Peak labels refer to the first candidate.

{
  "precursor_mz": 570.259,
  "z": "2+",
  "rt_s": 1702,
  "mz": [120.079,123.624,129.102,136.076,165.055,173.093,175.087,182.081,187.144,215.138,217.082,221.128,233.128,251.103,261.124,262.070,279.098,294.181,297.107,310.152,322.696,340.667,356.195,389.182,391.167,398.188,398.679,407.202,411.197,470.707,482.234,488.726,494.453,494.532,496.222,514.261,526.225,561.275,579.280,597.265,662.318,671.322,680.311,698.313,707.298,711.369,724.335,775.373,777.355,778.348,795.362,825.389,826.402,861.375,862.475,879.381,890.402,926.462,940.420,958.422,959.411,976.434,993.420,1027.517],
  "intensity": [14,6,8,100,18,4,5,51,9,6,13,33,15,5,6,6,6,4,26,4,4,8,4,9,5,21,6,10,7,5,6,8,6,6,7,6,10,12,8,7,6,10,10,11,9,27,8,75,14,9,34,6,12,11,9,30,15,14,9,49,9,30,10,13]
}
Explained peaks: y(1)+ +Y 182.081, y(2)+ +D 297.107, y(6)+ 707.298, y(7)+ +A 778.348, y(8)+ +T 879.381, y(9)+ +P 976.434, y(9)++ 488.726, b(2)+ +YP 261.124, b(6)+ 671.322, b(9)+ +ATD 958.422, y(2)-H2O+ 279.098, y(8)-H2O+ 861.375, b(7)-H2O+ 724.335, b(8)-H2O+ 825.389, b(9)-H2O+ 940.420, b(9)-H2O++ 470.707, a(2)+ 233.128, int(TA) 173.093, int(TD) 217.082, int(TAH) 310.152, int(PTAH) 407.202, int(TAHT) 411.197, Y immonium 136.076
Possible identities:
1. YPTAHTATDY (99%)
Elemental formula: C51H70N12O18 | Theoretical neutral mass: 1138.4931 Da | Intensity explained: 46% | Bond coverage: 7 of 9 | Neutral mass: 1138.503 Da

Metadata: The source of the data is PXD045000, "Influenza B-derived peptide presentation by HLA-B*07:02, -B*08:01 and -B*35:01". Sample from Homo sapiens. Note that the peptides were measured with no protease digestion. Acquired on Q Exactive.